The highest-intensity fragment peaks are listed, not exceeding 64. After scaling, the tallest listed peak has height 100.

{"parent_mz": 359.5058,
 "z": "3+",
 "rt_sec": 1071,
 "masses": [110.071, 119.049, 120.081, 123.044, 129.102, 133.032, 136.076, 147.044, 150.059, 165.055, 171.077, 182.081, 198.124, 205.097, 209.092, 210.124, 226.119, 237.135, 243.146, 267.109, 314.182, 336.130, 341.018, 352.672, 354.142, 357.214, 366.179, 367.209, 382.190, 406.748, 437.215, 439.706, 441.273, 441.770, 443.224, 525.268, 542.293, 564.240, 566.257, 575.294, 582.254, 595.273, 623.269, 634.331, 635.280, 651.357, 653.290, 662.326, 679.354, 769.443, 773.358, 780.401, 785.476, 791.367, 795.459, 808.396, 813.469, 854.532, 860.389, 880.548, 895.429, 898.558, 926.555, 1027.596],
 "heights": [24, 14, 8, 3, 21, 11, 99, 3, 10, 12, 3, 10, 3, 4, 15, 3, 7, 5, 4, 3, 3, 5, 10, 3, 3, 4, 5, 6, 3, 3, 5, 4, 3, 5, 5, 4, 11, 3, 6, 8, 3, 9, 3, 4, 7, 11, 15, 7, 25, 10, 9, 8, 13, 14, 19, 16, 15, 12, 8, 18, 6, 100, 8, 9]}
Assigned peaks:
- y1, 182.081
- b2, 243.146
- b3, 314.182
- b4, 443.224
- b5, 542.293
- b6, 679.354
- b7, 808.396
- b8, 895.429
- b2-NH3, 226.119
- b5-NH3, 525.268
- b6-NH3, 662.326
- b7-NH3, 791.367
- b8-NH3++, 439.706
- a6, 651.357
- a7, 780.401
- internal HES-H2O, 336.130
- internal HES, 354.142
- internal EVH, 366.179
- internal AEVH, 437.215
- imm. H, 110.071
- imm. Y, 136.076
Candidates, best first:
#1 NKAEVHESY, 99%
PTMs: none
Chemical formula: C46H69N13O17
Theoretical neutral mass: 1075.4934 Da
Precursor mass error: +2.0 ppm
Matched intensity: 39%
Bonds covered: 7 of 8
Protein match: Peroxisomal acyl-coenzyme A oxidase 1 (ACOX1, Q15067)
Taxon: Homo sapiens
Neutral mass: 1075.496 Da

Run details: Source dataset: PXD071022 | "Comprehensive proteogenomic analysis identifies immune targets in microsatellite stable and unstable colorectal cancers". Sample from Homo sapiens. Conditions of this sample: material: primary tumor tissue (colon); clinical group: colorectal adenocarcinoma; extract: HLA class I peptides (W6/32 immunoprecipitation). No enzymatic digestion preceded the measurement of these peptides. Instrument: Orbitrap Ascend.